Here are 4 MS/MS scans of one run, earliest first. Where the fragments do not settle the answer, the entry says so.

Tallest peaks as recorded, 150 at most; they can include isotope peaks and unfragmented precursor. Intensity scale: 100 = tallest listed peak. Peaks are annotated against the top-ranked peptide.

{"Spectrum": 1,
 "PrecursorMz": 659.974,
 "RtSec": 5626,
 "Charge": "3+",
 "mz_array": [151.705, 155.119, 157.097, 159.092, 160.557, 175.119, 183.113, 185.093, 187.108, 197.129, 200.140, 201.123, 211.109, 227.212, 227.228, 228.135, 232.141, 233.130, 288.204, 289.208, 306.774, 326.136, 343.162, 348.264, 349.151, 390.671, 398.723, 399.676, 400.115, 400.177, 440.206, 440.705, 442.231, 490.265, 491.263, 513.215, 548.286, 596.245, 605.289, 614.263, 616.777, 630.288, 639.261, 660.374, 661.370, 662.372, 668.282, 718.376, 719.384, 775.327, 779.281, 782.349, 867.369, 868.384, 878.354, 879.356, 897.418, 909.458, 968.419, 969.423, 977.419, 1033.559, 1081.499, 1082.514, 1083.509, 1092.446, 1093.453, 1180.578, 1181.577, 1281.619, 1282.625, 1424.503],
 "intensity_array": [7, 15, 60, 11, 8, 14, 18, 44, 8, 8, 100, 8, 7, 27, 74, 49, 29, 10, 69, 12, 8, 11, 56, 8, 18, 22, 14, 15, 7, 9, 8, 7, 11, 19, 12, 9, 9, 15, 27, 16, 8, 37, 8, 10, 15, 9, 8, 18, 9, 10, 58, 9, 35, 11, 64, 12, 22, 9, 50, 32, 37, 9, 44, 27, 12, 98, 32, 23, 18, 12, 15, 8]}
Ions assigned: [(175.119, "y1 +R"), (288.204, "y2 +L"), (490.265, "y4 +SD"), (605.289, "y5 +D"), (718.376, "y6 +L"), (867.369, "y7 +C[+45.9877]"), (968.419, "y8 +T"), (1081.499, "y9 +I"), (1180.578, "y10 +V"), (1281.619, "y11 +T"), (185.093, "b2 +PS"), (349.151, "b6^2"), (399.676, "b7^2 +T"), (897.418, "b8 +V"), (390.671, "b7-H2O^2"), (440.206, "b8-H2O^2"), (157.097, "a2"), (289.208, "y2 M+1"), (400.177, "b7^2 M+1"), (440.705, "b8-H2O^2 M+1"), (491.263, "y4 M+1"), (719.384, "y6 M+1"), (969.423, "y8 M+1"), (1181.577, "y10 M+1"), (1282.625, "y11 M+1")]
Plausible peptides:
1. PSPYDHTVITC[+45.9877]LDSDLR	fairly high
Protein: Uncharacterized protein LOC571939 precursor (LRBL, A7MBZ3)

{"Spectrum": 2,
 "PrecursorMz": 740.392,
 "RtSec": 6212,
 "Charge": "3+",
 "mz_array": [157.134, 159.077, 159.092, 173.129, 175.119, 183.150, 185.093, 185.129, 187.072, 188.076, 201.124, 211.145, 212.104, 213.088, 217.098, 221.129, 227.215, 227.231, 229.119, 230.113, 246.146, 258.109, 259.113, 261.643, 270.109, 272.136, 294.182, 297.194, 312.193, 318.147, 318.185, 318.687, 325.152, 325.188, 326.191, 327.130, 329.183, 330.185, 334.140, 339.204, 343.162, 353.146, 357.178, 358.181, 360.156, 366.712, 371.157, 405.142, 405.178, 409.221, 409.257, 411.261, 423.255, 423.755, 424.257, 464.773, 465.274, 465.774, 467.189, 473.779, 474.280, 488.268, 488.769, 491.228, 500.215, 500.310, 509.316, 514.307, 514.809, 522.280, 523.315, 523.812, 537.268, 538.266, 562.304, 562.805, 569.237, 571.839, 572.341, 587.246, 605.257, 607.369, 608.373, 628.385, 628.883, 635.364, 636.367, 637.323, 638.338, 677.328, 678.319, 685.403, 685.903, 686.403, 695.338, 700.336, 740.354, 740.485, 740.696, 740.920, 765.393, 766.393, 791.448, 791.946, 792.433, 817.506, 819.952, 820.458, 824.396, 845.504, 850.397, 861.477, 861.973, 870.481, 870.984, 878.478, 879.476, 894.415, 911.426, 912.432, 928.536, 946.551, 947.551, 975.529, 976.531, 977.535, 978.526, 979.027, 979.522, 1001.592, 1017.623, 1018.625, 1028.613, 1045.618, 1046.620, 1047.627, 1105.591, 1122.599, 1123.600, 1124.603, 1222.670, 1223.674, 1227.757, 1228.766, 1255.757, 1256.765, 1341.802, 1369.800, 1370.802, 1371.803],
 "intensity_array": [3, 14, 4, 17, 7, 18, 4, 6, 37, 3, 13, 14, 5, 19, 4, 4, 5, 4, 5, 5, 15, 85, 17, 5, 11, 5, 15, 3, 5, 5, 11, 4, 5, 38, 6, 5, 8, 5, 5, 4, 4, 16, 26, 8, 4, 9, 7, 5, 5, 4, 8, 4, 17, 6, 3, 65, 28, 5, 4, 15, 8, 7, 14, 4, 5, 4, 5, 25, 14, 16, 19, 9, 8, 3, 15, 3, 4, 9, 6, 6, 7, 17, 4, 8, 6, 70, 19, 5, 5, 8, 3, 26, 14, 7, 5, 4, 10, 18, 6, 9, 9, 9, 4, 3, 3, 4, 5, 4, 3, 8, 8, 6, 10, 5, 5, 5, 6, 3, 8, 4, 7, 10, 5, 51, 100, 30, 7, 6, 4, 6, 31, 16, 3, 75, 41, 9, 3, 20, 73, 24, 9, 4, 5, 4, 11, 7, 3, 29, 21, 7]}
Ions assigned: [(246.146, "y2 +IN"), (850.397, "y8"), (272.136, "b2 +RD"), (522.280, "b4 +IH"), (261.643, "b4^2"), (635.364, "b5 +L"), (318.185, "b5^2"), (366.712, "b6^2 +P"), (845.504, "b7 +I"), (423.255, "b7^2"), (946.551, "b8 +T"), (473.779, "b8^2"), (1045.618, "b9 +V"), (523.315, "b9^2"), (571.839, "b10^2 +P"), (1255.757, "b11 +I"), (628.385, "b11^2"), (1369.800, "b12 +N"), (685.403, "b12^2"), (791.448, "b14^2 +PD"), (819.952, "b15^2 +G"), (870.481, "b16^2 +T"), (229.119, "y2-NH3"), (928.536, "b8-H2O"), (464.773, "b8-H2O^2"), (514.307, "b9-H2O^2"), (861.477, "b16-H2O^2"), (861.973, "b16-NH3^2"), (978.526, "b18-H2O^2"), (607.369, "a5"), (817.506, "a7"), (1017.623, "a9"), (1227.757, "a11"), (1341.802, "a12"), (270.109, "int PDG"), (294.182, "int PIT-H2O"), (312.193, "int PIT"), (325.188, "int PIN"), (327.130, "int NPD"), (371.157, "int PDGT"), (411.261, "int PITV"), (424.257, "int VPIN"), (537.268, "int PINPD"), (605.257, "int PDGTFS"), (318.687, "b5^2 M+1"), (326.191, "int PIN M+1"), (423.755, "b7^2 M+1"), (465.274, "b8-H2O^2 M+1"), (465.774, "b8-H2O^2 M+2"), (474.280, "b8^2 M+1"), (514.809, "b9-H2O^2 M+1"), (523.812, "b9^2 M+1"), (538.266, "int PINPD M+1"), (572.341, "b10^2 M+1"), (608.373, "a5 M+1"), (628.883, "b11^2 M+1"), (636.367, "b5 M+1"), (685.903, "b12^2 M+1"), (686.403, "b12^2 M+2"), (791.946, "b14^2 M+1"), (820.458, "b15^2 M+1"), (870.984, "b16^2 M+1"), (947.551, "b8 M+1"), (979.027, "b18-H2O^2 M+1"), (979.522, "b18-H2O^2 M+2"), (1018.625, "a9 M+1"), (1046.620, "b9 M+1"), (1047.627, "b9 M+2"), (1228.766, "a11 M+1"), (1256.765, "b11 M+1"), (1370.802, "b12 M+1"), (1371.803, "b12 M+2")]
Plausible peptides:
1. RDIHLPITVPINPDGTFSIN	fairly high
Modifications: none; Elemental formula: C100H159N27O30; Intensity explained: 50%; Cleavages seen: 14 of 19; Protein: Vitellogenin 5 precursor (vtg5, A0A8M1N6R0)

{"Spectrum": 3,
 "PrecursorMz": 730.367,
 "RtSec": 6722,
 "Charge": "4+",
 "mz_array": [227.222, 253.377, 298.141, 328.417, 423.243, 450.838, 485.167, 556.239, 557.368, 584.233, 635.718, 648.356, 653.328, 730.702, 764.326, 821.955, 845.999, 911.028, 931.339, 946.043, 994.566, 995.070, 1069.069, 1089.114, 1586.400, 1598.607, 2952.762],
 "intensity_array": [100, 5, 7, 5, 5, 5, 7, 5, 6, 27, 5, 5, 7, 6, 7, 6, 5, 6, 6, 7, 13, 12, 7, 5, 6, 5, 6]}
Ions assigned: [(648.356, "y6"), (845.999, "y15^2"), (946.043, "y17^2 +AE"), (994.566, "y18^2 +P"), (1069.069, "y19^2 +C[+45.9877]"), (485.167, "b4"), (584.233, "b5 +V"), (931.339, "b8 +PTC[+45.9877]"), (653.328, "b17^3"), (764.326, "b7-H2O"), (556.239, "a5"), (298.141, "int PAE"), (995.070, "y18^2 M+1")]
Plausible peptides:
1. [+26.0157]-HC[+45.9877]TAVPTC[+45.9877]PAELLRPIHEIATEAISK	very low

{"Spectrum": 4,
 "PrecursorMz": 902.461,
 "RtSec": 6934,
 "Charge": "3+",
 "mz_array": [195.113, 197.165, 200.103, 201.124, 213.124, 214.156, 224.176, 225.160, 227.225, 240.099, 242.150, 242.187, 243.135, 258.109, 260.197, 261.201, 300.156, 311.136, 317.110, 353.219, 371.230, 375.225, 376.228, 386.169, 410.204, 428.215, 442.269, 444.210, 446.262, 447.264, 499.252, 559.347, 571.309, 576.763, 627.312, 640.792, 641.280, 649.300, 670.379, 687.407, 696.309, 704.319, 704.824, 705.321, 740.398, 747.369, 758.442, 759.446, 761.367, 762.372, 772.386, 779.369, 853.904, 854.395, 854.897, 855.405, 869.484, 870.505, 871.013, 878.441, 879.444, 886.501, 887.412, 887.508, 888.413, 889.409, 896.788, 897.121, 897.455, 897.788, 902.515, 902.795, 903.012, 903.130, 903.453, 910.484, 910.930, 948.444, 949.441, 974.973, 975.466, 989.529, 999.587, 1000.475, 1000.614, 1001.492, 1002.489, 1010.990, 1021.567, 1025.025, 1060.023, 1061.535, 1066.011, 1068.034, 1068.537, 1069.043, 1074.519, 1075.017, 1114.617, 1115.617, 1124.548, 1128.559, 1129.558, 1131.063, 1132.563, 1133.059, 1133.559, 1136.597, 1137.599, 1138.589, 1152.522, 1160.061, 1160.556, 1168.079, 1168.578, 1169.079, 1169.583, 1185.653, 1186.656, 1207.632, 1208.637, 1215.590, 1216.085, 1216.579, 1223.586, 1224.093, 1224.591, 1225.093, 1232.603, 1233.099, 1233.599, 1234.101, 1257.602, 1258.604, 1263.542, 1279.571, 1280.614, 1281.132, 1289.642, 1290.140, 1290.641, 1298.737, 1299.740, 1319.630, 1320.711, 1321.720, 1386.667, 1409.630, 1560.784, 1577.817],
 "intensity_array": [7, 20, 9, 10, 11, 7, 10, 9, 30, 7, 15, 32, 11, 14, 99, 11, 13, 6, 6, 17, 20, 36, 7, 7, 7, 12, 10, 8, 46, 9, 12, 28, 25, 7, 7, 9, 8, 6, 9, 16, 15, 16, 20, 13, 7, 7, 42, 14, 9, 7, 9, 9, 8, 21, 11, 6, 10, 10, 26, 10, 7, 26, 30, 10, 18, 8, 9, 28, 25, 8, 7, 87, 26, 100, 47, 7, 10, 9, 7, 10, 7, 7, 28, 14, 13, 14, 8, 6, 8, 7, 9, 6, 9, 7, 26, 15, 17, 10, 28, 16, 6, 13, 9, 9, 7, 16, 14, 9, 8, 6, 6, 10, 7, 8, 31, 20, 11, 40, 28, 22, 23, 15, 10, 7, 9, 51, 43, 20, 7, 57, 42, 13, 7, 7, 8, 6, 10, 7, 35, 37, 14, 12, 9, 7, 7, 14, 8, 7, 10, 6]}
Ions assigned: [(260.197, "y2 +LK"), (375.225, "y3 +D"), (446.262, "y4 +A"), (559.347, "y5 +I"), (687.407, "y6 +Q"), (758.442, "y7 +A"), (886.501, "y8 +Q"), (999.587, "y9 +L"), (1136.597, "y10 +D(+21.98)"), (1207.632, "y11 +A"), (1320.711, "y12 +I"), (1577.817, "y14 +EQ"), (1068.034, "y19^2"), (1132.563, "y20^2 +E"), (1168.079, "y21^2 +A"), (1232.603, "y22^2 +E"), (242.187, "b2 +KL"), (371.230, "b3 +E"), (442.269, "b4 +A"), (571.309, "b5 +E"), (772.386, "b7 +SN"), (887.412, "b8 +D"), (444.210, "b8^2"), (1128.559, "b10 +LQ"), (1257.602, "b11 +E"), (853.904, "b15^2"), (1223.586, "b22^2"), (670.379, "y6-NH3"), (869.484, "y8-NH3"), (1560.784, "y14-NH3"), (1224.093, "y22-NH3^2"), (1280.614, "y23-NH3^2"), (224.176, "b2-H2O"), (225.160, "b2-NH3"), (353.219, "b3-H2O"), (213.124, "b4-NH3^2"), (896.788, "p-NH3^3"), (200.103, "int QA"), (214.156, "int LQ-CO"), (240.099, "int QE-H2O"), (242.150, "int LQ"), (243.135, "int LE"), (258.109, "int QE"), (300.156, "int IAD"), (317.110, "int SND"), (386.169, "int QEQ"), (428.215, "int QIAD"), (499.252, "int LQEQ"), (261.201, "y2 M+1"), (376.228, "y3 M+1"), (447.264, "y4 M+1"), (759.446, "y7 M+1"), (887.508, "y8 M+1"), (888.413, "b8 M+1"), (889.409, "b8 M+2"), (897.121, "p-NH3^3 M+1"), (897.455, "p-NH3^3 M+2"), (897.788, "p-NH3^3 M+3"), (1129.558, "b10 M+1"), (1133.059, "y20^2 M+1"), (1133.559, "y20^2 M+2"), (1137.599, "y10 M+1"), (1208.637, "y11 M+1"), (1224.591, "y22-NH3^2 M+1"), (1225.093, "y22-NH3^2 M+2"), (1258.604, "b11 M+1")]
Plausible peptides:
1. KLEAESNDLQEQIADLQAQIADLK with a sodium ion in place of a proton (+21.982 Da); the site is not settled	fairly high
Protein: Myosin-11a isoform X1 (myh11a, A0A8M9QFE6)

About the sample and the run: Taxon: Danio rerio. The study asks how the germline-specific cap-binding protein eIF4E1b stores and represses maternal mRNAs in zebrafish. Interaction partners were identified by anti-GFP immunoprecipitation with mass spectrometry from oocytes and embryos expressing GFP-tagged eIF4E1b or eIF4E1c, with wild-type lysates as bead controls. TMT proteomics of embryo stages and proteomics of mutant gonads were also performed. The peptides come from proteins digested with trypsin. The fragments were produced by HCD.